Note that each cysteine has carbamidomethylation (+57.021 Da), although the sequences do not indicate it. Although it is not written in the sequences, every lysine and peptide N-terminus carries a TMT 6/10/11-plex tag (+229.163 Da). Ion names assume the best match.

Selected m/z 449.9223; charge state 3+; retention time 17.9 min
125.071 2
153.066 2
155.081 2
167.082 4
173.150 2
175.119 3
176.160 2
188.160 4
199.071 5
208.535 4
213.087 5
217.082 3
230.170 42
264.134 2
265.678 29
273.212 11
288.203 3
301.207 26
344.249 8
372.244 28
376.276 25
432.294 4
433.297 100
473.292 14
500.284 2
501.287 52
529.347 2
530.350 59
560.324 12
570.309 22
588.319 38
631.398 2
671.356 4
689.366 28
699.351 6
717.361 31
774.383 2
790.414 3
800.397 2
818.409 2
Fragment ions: y2 at 433.297, y3 at 530.350, b3 at 501.287, intact tag at 230.170, b4 at 588.319, b5 at 717.361, y3++ at 265.678, a5 at 689.366, b2 at 372.244, b1 at 301.207, y1 at 376.276, b4-H2O at 570.309, a3 at 473.292, a4 at 560.324, a1 at 273.212, a2 at 344.249, b5-H2O at 699.351, int. ES-H2O at 199.071, int. ES at 217.082, a6 at 790.414, b6 at 818.409, b6-H2O at 800.397, int. PG at 155.081, y4 at 631.398
Shortlist:
1. AAESETPGK: 99%
Mods: only the fixed ones
Chemical formula: C52[13C]8H100N12[15N]2O20
Calculated monoisotopic mass: 1346.7447 Da
Precursor mass error: +0.2 ppm
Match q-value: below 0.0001
Species: Homo sapiens
Order not fixed by the main ion series: none

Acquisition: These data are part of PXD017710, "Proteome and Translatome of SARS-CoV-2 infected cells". The sample material stems from Homo sapiens. Protease used: trypsin. Fragmentation: HCD; instrument: Q Exactive HF.